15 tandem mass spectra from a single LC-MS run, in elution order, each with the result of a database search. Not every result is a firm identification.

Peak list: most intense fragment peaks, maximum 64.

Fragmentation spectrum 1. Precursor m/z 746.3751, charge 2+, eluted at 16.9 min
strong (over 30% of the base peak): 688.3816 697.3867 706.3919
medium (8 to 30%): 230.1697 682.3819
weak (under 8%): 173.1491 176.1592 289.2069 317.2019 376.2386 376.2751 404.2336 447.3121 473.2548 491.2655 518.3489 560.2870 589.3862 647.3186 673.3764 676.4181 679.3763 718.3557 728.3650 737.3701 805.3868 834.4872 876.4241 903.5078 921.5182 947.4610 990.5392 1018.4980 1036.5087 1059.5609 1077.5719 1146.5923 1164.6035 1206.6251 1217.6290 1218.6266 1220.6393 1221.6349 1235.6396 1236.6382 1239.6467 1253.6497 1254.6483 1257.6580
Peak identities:
376.2751: y_1 +K[TMT6plex]
447.3121: y_2 +A
518.3489: y_3 +A
589.3862: y_4 +A
676.4181: y_5 +S
834.4872: y_7 +SA
317.2019: b_1 +[TMT6plex]-S
404.2336: b_2 +S
491.2655: b_3 +S
903.5078: y_8-H3PO4
990.5392: y_9-H3PO4
1077.5719: y_10-H3PO4
473.2548: b_3-H2O
560.2870: b_4-H3PO4
647.3186: b_5-H3PO4
718.3557: b_6-H3PO4
805.3868: b_7-H3PO4
876.4241: b_8-H3PO4
947.4610: b_9-H3PO4
1018.4980: b_10-H3PO4
289.2069: a_1
376.2386: a_2
697.3867: parent-H3PO4 2+
737.3701: parent-H2O 2+
230.1697: intact tag
Likeliest peptide: [TMT6plex]-SSSS[Phospho]SASAAAK[TMT6plex]
Certainty: low
Competing matches: [TMT6plex]-SSS[Phospho]SSASAAAK[TMT6plex], very low
Same sequence; the site is what is uncertain.
Taxon: Mus musculus

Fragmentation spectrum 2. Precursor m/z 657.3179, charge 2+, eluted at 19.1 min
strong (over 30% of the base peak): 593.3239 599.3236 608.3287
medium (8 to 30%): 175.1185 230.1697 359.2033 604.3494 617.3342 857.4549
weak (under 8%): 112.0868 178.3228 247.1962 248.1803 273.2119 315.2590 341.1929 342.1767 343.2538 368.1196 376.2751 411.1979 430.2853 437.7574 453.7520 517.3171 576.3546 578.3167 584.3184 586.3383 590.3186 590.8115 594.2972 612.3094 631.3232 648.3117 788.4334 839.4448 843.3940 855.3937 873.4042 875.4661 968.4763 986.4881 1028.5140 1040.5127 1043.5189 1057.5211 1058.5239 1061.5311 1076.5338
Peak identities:
175.1185: y_1 +R
359.2033: y_3 +PS
343.2538: b_1 +[TMT6plex]-I
430.2853: b_2 +S
517.3171: b_3 +S
604.3494: b_4 +S
788.4334: b_6 +PS
341.1929: y_3-H2O
342.1767: y_3-NH3
612.3094: y_6-H3PO4
873.4042: y_9-H3PO4
586.3383: b_4-H2O
857.4549: b_7-H3PO4
315.2590: a_1
576.3546: a_4
608.3287: parent-H3PO4 2+
648.3117: parent-H2O 2+
112.0868: immonium R-NH3
230.1697: intact tag
Likeliest peptide: [TMT6plex]-ISSSPSS[Phospho]PSR
Certainty: high
Modified residues: a TMT 6/10/11-plex tag on the N-terminus and phosphorylation on S7
Precursor mass error: -1.1 ppm
Bond coverage: 7 of 9
Taxon: Mus musculus
Order taken from the database: P5-S6, P8-S9

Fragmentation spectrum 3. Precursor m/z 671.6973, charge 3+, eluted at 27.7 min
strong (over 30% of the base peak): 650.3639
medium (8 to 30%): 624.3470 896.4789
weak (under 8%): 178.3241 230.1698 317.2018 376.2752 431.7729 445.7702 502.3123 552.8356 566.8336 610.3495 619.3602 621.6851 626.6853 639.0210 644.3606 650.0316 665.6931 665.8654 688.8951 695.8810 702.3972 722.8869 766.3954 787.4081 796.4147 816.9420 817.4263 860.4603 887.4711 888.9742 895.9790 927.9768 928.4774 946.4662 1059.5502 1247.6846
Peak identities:
376.2752: y_1 +K[TMT6plex]
619.3602: y_3 +NQ[Deamidated]
766.3954: y_4 +M[Oxidation]
317.2018: b_1 +[TMT6plex]-S
445.7702: b_4 2+ +SK[TMT6plex]E
502.3123: b_5 2+ +L
566.8336: b_6 2+ +E
1247.6846: b_7 +D
624.3470: b_7 2+
702.3972: y_4-CH4SO
817.4263: y_5-CH4SO
946.4662: y_6-CH4SO
1059.5502: y_7-CH4SO
650.3639: parent-CH4SO 3+
665.6931: parent-H2O 3+
230.1698: intact tag
Likeliest peptide: [TMT6plex]-SSK[TMT6plex]ELEDM[Oxidation]NQ[Deamidated]K[TMT6plex]
Certainty: medium
Competing matches: [TMT6plex]-SSK[TMT6plex]ELEDM[Oxidation]N[Deamidated]QK[TMT6plex], very low
Same sequence; the site is what is uncertain.
Taxon: Mus musculus

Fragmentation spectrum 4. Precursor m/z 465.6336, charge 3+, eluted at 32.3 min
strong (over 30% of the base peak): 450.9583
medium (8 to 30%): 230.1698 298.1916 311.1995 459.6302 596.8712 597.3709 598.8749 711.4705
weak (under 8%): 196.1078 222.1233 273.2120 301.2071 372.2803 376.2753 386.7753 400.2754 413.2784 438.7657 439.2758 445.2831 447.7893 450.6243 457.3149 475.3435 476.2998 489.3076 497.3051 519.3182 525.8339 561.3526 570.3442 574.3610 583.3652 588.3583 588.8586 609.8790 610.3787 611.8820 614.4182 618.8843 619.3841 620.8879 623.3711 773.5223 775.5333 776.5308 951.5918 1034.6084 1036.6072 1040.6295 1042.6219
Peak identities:
376.2753: y_1 +K[TMT6plex]
475.3435: y_2 +V
413.2784: y_5 2+ +PPR
447.7893: y_6 2+ +S[Dehydrated]
301.2071: b_1 +[TMT6plex]-A
400.2754: b_2 +V
570.3442: b_4 +TS[Dehydrated]
614.4182: y_3-NH3
711.4705: y_4-NH3
439.2758: y_6-NH3 2+
489.3076: y_7-H2O 2+
273.2120: a_1
372.2803: a_2
459.6302: parent-H2O 3+
230.1698: intact tag
Likeliest peptide: [TMT6plex]-AVTS[Dehydrated]PPRVK[TMT6plex]
Certainty: fairly high
Modified residues: a TMT 6/10/11-plex tag on the N-terminus, dehydration on S4 and a TMT 6/10/11-plex tag on K9
Precursor mass error: -1.5 ppm
Bond coverage: 6 of 8
Taxon: Mus musculus
Order taken from the database: P5-R7

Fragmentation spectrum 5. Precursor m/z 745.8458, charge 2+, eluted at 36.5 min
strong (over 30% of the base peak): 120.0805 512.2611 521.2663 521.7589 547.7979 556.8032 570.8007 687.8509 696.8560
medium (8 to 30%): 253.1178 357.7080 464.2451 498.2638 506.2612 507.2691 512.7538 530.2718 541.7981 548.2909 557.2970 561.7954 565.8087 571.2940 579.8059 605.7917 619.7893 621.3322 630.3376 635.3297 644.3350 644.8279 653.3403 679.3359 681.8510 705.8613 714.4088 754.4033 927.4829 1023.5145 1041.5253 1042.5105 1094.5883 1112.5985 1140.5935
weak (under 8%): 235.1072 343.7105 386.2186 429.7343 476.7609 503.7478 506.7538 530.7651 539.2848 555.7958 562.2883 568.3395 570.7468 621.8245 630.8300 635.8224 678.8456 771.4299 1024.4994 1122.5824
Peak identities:
253.1178: y_2 +FS
714.4088: b_5
771.4299: b_6 +G
386.2186: b_6 2+
429.7343: b_7 2+ +S
619.7893: b_10 2+ +S[Phospho]NV
235.1072: y_2-H2O
568.3395: b_4-NH3
754.4033: b_6-NH3
927.4829: b_8-H3PO4
464.2451: b_8-H3PO4 2+
1041.5253: b_9-H3PO4
521.2663: b_9-H3PO4 2+
1140.5935: b_10-H3PO4
570.8007: b_10-H3PO4 2+
644.3350: b_11-H3PO4 2+
696.8560: parent-H3PO4 2+
120.0805: immonium F
Likeliest peptide: [TMT6plex]-RAGAEGSS[Phospho]NVFS
Certainty: fairly high
Competing matches: [TMT6plex]-RAGAEGS[Phospho]SNVFS, very low
Same sequence; the site is what is uncertain.
Modified residues: a TMT 6/10/11-plex tag on the N-terminus and phosphorylation on S8
Precursor mass error: +0.3 ppm
Bond coverage: 4 of 11
Taxon: Mus musculus
Order taken from the database: R1-E5, S8-V10, F11-S12

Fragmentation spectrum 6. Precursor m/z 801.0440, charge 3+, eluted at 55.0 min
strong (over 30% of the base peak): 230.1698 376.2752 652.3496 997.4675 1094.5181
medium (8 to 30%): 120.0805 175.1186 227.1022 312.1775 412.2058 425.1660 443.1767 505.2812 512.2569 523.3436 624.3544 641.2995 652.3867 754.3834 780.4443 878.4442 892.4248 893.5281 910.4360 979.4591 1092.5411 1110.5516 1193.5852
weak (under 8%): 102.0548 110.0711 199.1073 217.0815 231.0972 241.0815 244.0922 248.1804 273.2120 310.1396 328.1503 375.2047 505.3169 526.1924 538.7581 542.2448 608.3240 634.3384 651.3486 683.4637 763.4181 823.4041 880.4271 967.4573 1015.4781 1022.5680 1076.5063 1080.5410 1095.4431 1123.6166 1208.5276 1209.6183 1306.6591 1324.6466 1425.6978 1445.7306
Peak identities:
175.1186: y_1 +R
312.1775: y_2 +H
512.2569: y_4 +AE
641.2995: y_5 +E
754.3834: y_6 +L
1095.4431: y_9 +SS[Phospho]S
1208.5276: y_10 +L
505.2812: b_3 +[TMT6plex]-SST
652.3496: b_4 +F
878.4442: b_6 +PQ[Deamidated]
1094.5181: b_8 +TD
1193.5852: b_9 +V
1306.6591: b_10 +L
823.4041: y_7-H2O
412.2058: y_7-H2O 2+
910.4360: y_8-H3PO4
997.4675: y_9-H3PO4
1110.5516: y_10-H3PO4
1209.6183: y_11-H3PO4
1324.6466: y_12-H3PO4
1425.6978: y_13-H3PO4
634.3384: b_4-H2O
1076.5063: b_8-H2O
624.3544: a_4
199.1073: int PQ[Deamidated]-CO
217.0815: int TD
227.1022: int PQ[Deamidated]
231.0972: int Q[Deamidated]T
310.1396: int PQ[Deamidated]T-H2O
328.1503: int PQ[Deamidated]T
443.1767: int PQ[Deamidated]TD
542.2448: int PQ[Deamidated]TDV
102.0548: immonium E
110.0711: immonium H
120.0805: immonium F
230.1698: intact tag
Likeliest peptide: [TMT6plex]-SSTFPQ[Deamidated]TDVLSS[Phospho]SLEAEHR
Certainty: fairly high
Modified residues: a TMT 6/10/11-plex tag on the N-terminus, deamidation on Q6 and phosphorylation on S12
Precursor mass error: +2.2 ppm
Bond coverage: 11 of 18
Taxon: Mus musculus
Order taken from the database: S1-T3, P5-Q6, T7-D8, S11-S13, A16-E17

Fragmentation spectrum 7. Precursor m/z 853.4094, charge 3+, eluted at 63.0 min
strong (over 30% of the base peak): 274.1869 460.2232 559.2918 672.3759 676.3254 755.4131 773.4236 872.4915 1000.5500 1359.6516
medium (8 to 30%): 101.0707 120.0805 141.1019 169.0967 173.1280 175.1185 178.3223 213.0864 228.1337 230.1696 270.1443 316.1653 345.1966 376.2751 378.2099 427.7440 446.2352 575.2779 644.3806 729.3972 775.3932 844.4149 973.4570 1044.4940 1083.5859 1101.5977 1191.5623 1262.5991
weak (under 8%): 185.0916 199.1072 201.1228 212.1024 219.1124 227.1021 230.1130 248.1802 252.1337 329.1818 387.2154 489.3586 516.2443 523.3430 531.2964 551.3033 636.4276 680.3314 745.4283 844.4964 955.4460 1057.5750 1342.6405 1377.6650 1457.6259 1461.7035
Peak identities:
175.1185: y_1 +R
274.1869: y_2 +V
446.2352: y_4 +GD
575.2779: y_5 +E
676.3254: y_6 +T
775.3932: y_7 +V
1377.6650: y_13
345.1966: b_1 +[TMT6plex]-N[Deamidated]
460.2232: b_2 +D
559.2918: b_3 +V
672.3759: b_4 +I
773.4236: b_5 +T
872.4915: b_6 +V
1000.5500: b_7 +Q
844.4149: y_8-H2O
973.4570: y_9-H2O
1044.4940: y_10-H2O
1191.5623: y_11-H2O
1262.5991: y_12-H2O
1359.6516: y_13-H2O
680.3314: y_13-H2O 2+
755.4131: b_5-H2O
1083.5859: b_8-H3PO4
531.2964: a_3
644.3806: a_4
745.4283: a_5
844.4964: a_6
141.1019: int PA-CO
169.0967: int PA
173.1280: int TV-CO
201.1228: int TV
219.1124: int AF
228.1337: int VQ
316.1653: int PAF
329.1818: int TVQ
516.2443: int PAFAE
101.0707: immonium Q
120.0805: immonium F
230.1696: intact tag
Likeliest peptide: [TMT6plex]-N[Deamidated]DVITVQT[Phospho]PAFAESVTEGDVR
Certainty: medium

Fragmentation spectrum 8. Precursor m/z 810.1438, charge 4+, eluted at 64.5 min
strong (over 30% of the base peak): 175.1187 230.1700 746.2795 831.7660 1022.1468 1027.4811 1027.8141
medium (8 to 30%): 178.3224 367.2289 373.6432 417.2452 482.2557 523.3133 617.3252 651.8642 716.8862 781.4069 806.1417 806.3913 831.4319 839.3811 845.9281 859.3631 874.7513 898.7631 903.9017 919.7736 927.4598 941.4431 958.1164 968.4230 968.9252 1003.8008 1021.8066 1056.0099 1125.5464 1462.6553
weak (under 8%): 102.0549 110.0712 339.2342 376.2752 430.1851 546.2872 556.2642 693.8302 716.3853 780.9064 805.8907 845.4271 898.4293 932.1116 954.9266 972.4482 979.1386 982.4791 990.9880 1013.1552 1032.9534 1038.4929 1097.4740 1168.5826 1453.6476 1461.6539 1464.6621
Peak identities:
175.1187: y_1 +R
417.2452: y_3 +LQ[Deamidated]
546.2872: y_4 +E
617.3252: y_5 +A
523.3133: y_7 2+ +AK[TMT6plex]
651.8642: y_9 2+ +QE
716.3853: y_10 2+ +E
780.9064: y_11 2+ +E
845.4271: y_12 2+ +E
990.9880: y_14 2+ +QY
831.4319: y_18 3+
367.2289: b_1 +[TMT6plex]-H
482.2557: b_2 +D
746.2795: b_4 +C[Methylthio]D
373.6432: b_4 2+
859.3631: b_5 +L
430.1851: b_5 2+
972.4482: b_6 +L
839.3811: b_11 2+
903.9017: b_12 2+ +E
968.4230: b_13 2+ +E
982.4791: y_14-NH3 2+
556.2642: b_7-NH3 2+
339.2342: a_1
805.8907: parent-NH3 4+
102.0549: immonium E
110.0712: immonium H
230.1700: intact tag
716.8862: y_10 2+ isotope
781.4069: y_11 2+ isotope
806.1417: parent-NH3 4+ isotope
806.3913: parent-NH3 4+ 2nd isotope
845.9281: y_12 2+ isotope
968.9252: b_13 2+ isotope
Likeliest peptide: [TMT6plex]-HDC[Methylthio]DLLREQYEEEQEAK[TMT6plex]AELQ[Deamidated]R
Certainty: high
Modified residues: a TMT 6/10/11-plex tag on the N-terminus, methylthio (MMTS) blocking on C3, a TMT 6/10/11-plex tag on K17 and deamidation on Q21
Precursor mass error: -0.7 ppm
Bond coverage: 15 of 21
Order taken from the database: C3-D4, R7-E8, Q9-Y10, Q14-E15, A16-K17, L20-Q21

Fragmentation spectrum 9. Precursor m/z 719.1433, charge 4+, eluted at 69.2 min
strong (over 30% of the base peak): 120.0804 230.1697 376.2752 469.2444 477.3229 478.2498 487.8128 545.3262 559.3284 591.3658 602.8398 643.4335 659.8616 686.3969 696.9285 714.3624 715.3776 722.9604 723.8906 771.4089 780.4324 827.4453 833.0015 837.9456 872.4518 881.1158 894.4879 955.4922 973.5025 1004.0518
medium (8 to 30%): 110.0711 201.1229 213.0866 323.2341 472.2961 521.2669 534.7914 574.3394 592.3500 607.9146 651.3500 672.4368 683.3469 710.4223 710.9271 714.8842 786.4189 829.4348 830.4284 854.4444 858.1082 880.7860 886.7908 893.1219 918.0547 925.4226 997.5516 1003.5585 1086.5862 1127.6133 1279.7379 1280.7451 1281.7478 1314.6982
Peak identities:
376.2752: y_1 +K[TMT6plex]
323.2341: y_3 2+ +LR
487.8128: y_6 2+ +ISE
545.3262: y_7 2+ +D
602.8398: y_8 2+ +N[Deamidated]
659.8616: y_9 2+ +N
723.8906: y_10 2+ +Q
780.4324: y_11 2+ +L
837.9456: y_12 2+ +D
894.4879: y_13 2+ +L
472.2961: b_2 +[TMT6plex]-EI
559.3284: b_3 +S
771.4089: b_5 +PD
872.4518: b_6 +T
973.5025: b_7 +T
1086.5862: b_8 +L
1314.6982: b_10 +LD
651.3500: y_9-NH3 2+
715.3776: y_10-NH3 2+
829.4348: y_12-NH3 2+
854.4444: b_6-H2O
955.4922: b_7-H2O
714.8842: parent-NH3 4+
201.1229: int IS
213.0866: int PD
230.1697: intact tag
Likeliest peptide: [TMT6plex]-EISPDTTLLDLQNN[Deamidated]DISELRK[TMT6plex]
Certainty: fairly high
Modified residues: a TMT 6/10/11-plex tag on the N-terminus, deamidation on N14 and a TMT 6/10/11-plex tag on K21
Precursor mass error: +0.2 ppm
Bond coverage: 15 of 20
Taxon: Mus musculus
Order taken from the database: E1-I2, P4-D5, I16-E18, L19-R20

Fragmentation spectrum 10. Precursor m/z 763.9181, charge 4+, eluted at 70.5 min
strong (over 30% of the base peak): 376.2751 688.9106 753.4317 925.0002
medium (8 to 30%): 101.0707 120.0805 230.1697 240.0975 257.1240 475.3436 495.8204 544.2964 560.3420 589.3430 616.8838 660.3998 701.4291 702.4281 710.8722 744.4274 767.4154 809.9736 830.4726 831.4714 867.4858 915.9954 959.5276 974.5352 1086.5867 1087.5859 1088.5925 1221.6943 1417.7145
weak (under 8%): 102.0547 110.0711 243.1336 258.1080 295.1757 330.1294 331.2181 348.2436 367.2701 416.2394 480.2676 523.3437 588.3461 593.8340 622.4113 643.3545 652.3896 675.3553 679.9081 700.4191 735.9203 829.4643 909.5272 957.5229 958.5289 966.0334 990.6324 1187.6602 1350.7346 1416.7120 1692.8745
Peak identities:
376.2751: y_1 +K[TMT6plex]
367.2701: y_2 2+ +K[TMT6plex]
990.6324: y_4 +QE
495.8204: y_4 2+
560.3420: y_5 2+ +E
616.8838: y_6 2+ +L
660.3998: y_7 2+ +S
101.0707: immonium Q
102.0547: immonium E
230.1697: intact tag
Likeliest peptide: [TMT6plex]-IRLEQQVEDLEC[Methylthio]SLEQEK[TMT6plex]K[TMT6plex] selected as M+2
Certainty: medium

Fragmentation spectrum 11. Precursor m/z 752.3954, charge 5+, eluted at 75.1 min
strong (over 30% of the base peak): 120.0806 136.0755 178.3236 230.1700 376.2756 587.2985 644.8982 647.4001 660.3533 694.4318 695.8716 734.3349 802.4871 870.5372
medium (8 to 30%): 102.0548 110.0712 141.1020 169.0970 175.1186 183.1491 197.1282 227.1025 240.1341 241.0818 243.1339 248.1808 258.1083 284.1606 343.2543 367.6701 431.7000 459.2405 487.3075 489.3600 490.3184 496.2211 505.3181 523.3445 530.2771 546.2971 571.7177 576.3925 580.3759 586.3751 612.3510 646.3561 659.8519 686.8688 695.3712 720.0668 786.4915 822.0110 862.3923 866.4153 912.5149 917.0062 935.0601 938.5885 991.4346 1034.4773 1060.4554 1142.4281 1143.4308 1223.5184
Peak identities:
376.2756: y_1 +K[TMT6plex]
489.3600: y_2 +I
576.3925: y_3 +S
802.4871: y_5 +PE
580.3759: y_6 2+ +K[TMT6plex]
644.8982: y_7 2+ +E
694.4318: y_8 2+ +V
786.4915: y_10 2+ +AI
822.0110: y_11 2+ +A
870.5372: y_12 2+ +P
935.0601: y_13 2+ +E
660.3533: y_26 5+
459.2405: b_2 +[TMT6plex]-ND
530.2771: b_3 +A
587.2985: b_4 +G
734.3349: b_5 +M[Oxidation]
862.3923: b_6 +Q
991.4346: b_7 +E
141.1020: int PA-CO
169.0970: int PA
227.1025: int EP
240.1341: int PAA
243.1339: int LE
258.1083: int QE
487.3075: int EK[TMT6plex]
586.3751: int VEK[TMT6plex]
102.0548: immonium E
136.0755: immonium Y
230.1700: intact tag
Likeliest peptide: [TMT6plex]-NDAGM[Oxidation]QEC[Methylthio]YATLSVLEPAAIVEK[TMT6plex]PESIK[TMT6plex] selected as M+2
Certainty: high
Modified residues: a TMT 6/10/11-plex tag on the N-terminus, oxidation on M5, methylthio (MMTS) blocking on C8, a TMT 6/10/11-plex tag on K23 and a TMT 6/10/11-plex tag on K28
Bond coverage: 17 of 27
Taxon: Mus musculus
Order taken from the database: N1-D2, C8-L15, A19-I20, P24-E25

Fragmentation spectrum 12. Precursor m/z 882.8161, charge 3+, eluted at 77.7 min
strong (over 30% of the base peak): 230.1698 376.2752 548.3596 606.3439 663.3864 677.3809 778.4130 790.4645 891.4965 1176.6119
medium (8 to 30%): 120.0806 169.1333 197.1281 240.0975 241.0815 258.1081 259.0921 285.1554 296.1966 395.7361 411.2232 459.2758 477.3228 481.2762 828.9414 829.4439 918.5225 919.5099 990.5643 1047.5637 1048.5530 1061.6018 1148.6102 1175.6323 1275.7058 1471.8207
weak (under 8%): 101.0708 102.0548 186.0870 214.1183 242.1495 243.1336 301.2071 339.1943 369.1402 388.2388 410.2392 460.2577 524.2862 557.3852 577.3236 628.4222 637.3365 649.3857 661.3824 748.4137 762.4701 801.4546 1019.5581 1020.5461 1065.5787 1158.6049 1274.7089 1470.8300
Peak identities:
376.2752: y_1 +K[TMT6plex]
477.3228: y_2 +T
548.3596: y_3 +A
663.3864: y_4 +D
778.4130: y_5 +D
891.4965: y_6 +I
990.5643: y_7 +V
1061.6018: y_8 +A
1274.7089: y_10 +VN
1470.8300: y_12 +PV
301.2071: b_1 +[TMT6plex]-A
388.2388: b_2 +S
459.2758: b_3 +A
606.3439: b_4 +F
677.3809: b_5 +A
790.4645: b_6 +L
918.5225: b_7 +Q
1047.5637: b_8 +E
1176.6119: b_9 +Q[Deamidated]
1158.6049: b_9-H2O
649.3857: a_5
762.4701: a_6
1148.6102: a_9
169.1333: int PV-CO
186.0870: int NA
197.1281: int PV
214.1183: int VN
240.0975: int QE-H2O
241.0815: int EQ[Deamidated]-H2O
242.1495: int LQ
258.1081: int QE
259.0921: int EQ[Deamidated]
285.1554: int VNA
296.1966: int PVV
410.2392: int PVVN
460.2577: int FALQ
481.2762: int PVVNA
101.0708: immonium Q
102.0548: immonium E
120.0806: immonium F
230.1698: intact tag
1275.7058: y_10 isotope
1471.8207: y_12 isotope
Likeliest peptide: [TMT6plex]-ASAFALQEQ[Deamidated]PVVNAVIDDATK[TMT6plex]
Certainty: medium
Competing matches: [TMT6plex]-ASAFALQ[Deamidated]EQPVVNAVIDDATK[TMT6plex], very low
Same sequence; the site is what is uncertain.
Taxon: Mus musculus

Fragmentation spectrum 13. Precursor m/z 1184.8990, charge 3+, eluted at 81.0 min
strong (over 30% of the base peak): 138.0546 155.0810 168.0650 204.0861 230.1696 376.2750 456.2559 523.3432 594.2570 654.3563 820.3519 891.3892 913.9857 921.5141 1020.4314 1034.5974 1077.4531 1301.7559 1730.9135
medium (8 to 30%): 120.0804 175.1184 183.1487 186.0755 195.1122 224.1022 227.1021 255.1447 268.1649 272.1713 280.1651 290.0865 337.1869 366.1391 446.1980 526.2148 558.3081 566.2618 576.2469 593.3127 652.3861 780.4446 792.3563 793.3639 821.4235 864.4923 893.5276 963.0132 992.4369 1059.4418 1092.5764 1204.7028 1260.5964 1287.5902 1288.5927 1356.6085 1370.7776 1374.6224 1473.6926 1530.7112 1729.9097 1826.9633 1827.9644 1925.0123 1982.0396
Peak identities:
175.1184: y_1 +R
272.1713: y_2 +P
456.2559: y_4 +PS
654.3563: y_6 +PT
864.4923: y_8 +PL
921.5141: y_9 +G
1034.5974: y_10 +L
1204.7028: y_12 +GL
1301.7559: y_13 +P
594.2570: b_4
820.3519: b_6 +PE
891.3892: b_7 +A
1020.4314: b_8 +E
1077.4531: b_9 +G
1287.5902: b_11 +PL
1374.6224: b_12 +S
1473.6926: b_13 +V
1530.7112: b_14 +G
255.1447: y_2-NH3
1370.7776: y_14-H3PO4
1729.9097: y_17-H3PO4
1826.9633: y_18-H3PO4
913.9857: y_18-H3PO4 2+
576.2469: b_4-H2O
1059.4418: b_9-H2O
1356.6085: b_12-H2O
566.2618: a_4
792.3563: a_6
992.4369: a_8
155.0810: int GP
195.1122: int PP
227.1021: int PE
268.1649: int GPL
230.1696: intact tag
793.3639: a_6 isotope
1288.5927: b_11 isotope
1730.9135: y_17-H3PO4 isotope
1827.9644: y_18-H3PO4 isotope
Likeliest peptide: [TMT6plex]-GC[Methylthio]GTPEAEGPLSVGPPPC[Methylthio]LS[Phospho]PGLLGPLPTPSPR selected as M+1
Certainty: high
Modified residues: a TMT 6/10/11-plex tag on the N-terminus, methylthio (MMTS) blocking on C2, methylthio (MMTS) blocking on C18 and phosphorylation on S20
Bond coverage: 18 of 32
Taxon: Mus musculus
Order taken from the database: G1-T4, P5-E6, P10-L11, P15-S20, G22-L23, P26-L27, P28-T29, P30-S31

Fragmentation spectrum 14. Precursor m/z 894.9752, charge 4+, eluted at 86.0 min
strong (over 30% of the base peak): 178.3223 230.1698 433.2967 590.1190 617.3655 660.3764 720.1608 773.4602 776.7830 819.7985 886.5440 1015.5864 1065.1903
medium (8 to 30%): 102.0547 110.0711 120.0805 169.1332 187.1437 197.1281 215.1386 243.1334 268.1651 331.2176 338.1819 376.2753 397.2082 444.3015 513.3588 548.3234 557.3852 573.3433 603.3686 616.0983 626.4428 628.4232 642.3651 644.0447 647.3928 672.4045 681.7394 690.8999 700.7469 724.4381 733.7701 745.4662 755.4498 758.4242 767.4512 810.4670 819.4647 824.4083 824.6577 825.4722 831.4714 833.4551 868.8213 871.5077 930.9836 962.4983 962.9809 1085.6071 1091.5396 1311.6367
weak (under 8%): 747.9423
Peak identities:
376.2753: y_1 +K[TMT6plex]
433.2967: y_2 +G
548.3234: y_3 +D
647.3928: y_4 +V
833.4551: y_6 +GE
962.4983: y_7 +E
1091.5396: y_8 +E
962.9809: y_15 2+
331.2176: b_1 +[TMT6plex]-T
444.3015: b_2 +I
573.3433: b_3 +E
660.3764: b_4 +S
773.4602: b_5 +I
886.5440: b_6 +L
1015.5864: b_7 +E
758.4242: y_5-H2O
1311.6367: y_10-CH4SO
930.9836: y_15-CH4SO 2+
642.3651: b_4-H2O
755.4498: b_5-H2O
745.4662: a_5
268.1651: int PVA
338.1819: int ISH
397.2082: int EPVA
102.0547: immonium E
110.0711: immonium H
230.1698: intact tag
Likeliest peptide: [TMT6plex]-TIESILEPVAQQISHLVIM[Oxidation]HEEGEVDGK[TMT6plex] selected as M+1
Certainty: low
Competing matches: [TMT6plex]-TIESILEPVAQ[Deamidated]QISHLVIM[Oxidation]HEEGEVDGK[TMT6plex], very low; [TMT6plex]-TIESILEPVAQQ[Deamidated]ISHLVIM[Oxidation]HEEGEVDGK[TMT6plex], very low
Taxon: Mus musculus

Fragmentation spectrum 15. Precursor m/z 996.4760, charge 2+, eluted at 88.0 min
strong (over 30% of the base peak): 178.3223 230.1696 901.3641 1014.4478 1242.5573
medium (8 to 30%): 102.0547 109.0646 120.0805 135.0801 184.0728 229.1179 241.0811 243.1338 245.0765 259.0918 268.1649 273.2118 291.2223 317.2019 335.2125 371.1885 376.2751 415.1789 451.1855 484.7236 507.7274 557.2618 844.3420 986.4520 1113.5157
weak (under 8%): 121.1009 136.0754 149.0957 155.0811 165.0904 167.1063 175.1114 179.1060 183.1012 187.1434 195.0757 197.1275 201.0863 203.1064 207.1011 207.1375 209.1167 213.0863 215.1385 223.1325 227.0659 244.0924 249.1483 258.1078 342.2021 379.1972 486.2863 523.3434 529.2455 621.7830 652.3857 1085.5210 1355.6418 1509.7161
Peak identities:
486.2863: b_3 +[TMT6plex]-AGQ
844.3420: b_5 +Y[Phospho]D
901.3641: b_6 +G
1014.4478: b_7 +L
1113.5157: b_8 +V
1242.5573: b_9 +E
1355.6418: b_10 +L
1509.7161: b_12-H2O
273.2118: a_1
986.4520: a_7
1085.5210: a_8
342.2021: int LVE
102.0547: immonium E
136.0754: immonium Y
230.1696: intact tag
Likeliest peptide: [TMT6plex]-AGQY[Phospho]DGLVELATIC[Methylthio]AL
Certainty: fairly high
Modified residues: a TMT 6/10/11-plex tag on the N-terminus, phosphorylation on Y4 and methylthio (MMTS) blocking on C14
Precursor mass error: +1.3 ppm
Bond coverage: 7 of 15
Taxon: Mus musculus
Order taken from the database: A1-Q3, Y4-D5, A11-L16

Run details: The origin of the sample is Mus musculus. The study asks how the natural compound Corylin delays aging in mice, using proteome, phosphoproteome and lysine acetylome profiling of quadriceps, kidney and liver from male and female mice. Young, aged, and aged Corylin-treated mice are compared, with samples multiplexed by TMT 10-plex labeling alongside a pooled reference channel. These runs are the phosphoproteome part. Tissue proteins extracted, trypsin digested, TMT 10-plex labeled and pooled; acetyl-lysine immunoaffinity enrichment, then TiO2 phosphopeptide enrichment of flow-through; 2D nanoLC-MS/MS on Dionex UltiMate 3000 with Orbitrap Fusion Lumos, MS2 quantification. Recorded for this sample: strain: C57BL/6J; material: quadriceps muscle; extract: TiO2 phosphopeptide enrichment (acetyl-lysine flow-through); sex: female; mixed groups: young, aged, aged + Corylin, pooled reference. The digestion used trypsin. What were the spectra measured on? Orbitrap Fusion Lumos.